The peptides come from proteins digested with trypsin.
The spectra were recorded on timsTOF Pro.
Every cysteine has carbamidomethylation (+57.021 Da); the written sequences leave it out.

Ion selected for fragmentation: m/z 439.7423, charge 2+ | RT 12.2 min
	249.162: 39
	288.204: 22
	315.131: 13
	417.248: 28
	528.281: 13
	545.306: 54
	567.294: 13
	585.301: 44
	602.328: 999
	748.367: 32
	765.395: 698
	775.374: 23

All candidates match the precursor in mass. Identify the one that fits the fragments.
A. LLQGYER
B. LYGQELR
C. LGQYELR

Answer: B
Matched b and y ion counts: 1 for A, 5 for B and 3 for C.

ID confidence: 0.99
Fragment assignments: 602.328 y5; 765.395 y6; 545.306 y4; 585.301 y5-NH3; 249.162 a2; 748.367 y6-NH3; 417.248 y3; 288.204 y2; 528.281 y4-NH3; 315.131 int GQE